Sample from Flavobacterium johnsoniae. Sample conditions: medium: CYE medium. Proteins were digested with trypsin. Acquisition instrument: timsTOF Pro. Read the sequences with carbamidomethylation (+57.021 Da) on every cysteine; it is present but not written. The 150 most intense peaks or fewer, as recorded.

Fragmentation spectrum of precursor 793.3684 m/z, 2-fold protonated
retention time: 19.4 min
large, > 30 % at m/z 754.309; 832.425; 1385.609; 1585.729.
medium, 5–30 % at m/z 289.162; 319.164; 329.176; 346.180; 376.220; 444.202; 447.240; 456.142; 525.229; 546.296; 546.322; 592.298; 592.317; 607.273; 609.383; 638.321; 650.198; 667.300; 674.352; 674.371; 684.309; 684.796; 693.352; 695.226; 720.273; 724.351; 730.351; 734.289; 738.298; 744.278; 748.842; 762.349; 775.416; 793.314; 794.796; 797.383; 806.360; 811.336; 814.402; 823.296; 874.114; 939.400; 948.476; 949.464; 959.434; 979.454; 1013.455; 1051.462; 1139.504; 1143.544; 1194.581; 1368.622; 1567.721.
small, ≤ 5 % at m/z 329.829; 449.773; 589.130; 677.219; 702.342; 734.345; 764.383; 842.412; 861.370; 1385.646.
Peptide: TVQDYM(+15.99)GTQVTGGGR [confident, 99%]
Mods: oxidation on M6 | Formula: C64H104N20O25S | Monoisotopic mass: 1584.7202 Da | Share of listed intensity explained: 55% | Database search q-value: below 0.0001 | Organism: Flavobacterium johnsoniae | Residues whose order the peaks leave open: T1-V2, G13-R15
Annotated peaks:
parent 1585.729
y13 1385.609
y9 832.425
b6 754.309
y13-NH3++ 684.796
y5 447.240
b5 607.273
b10 1139.504
b3 329.176
b7 811.336
y7 674.352
y13-H2O++ 684.309
b4 444.202
y3 289.162
y4 346.180
y10 979.454
y8 775.416
y9-H2O 814.402
y6 546.296
y14-NH3++ 734.345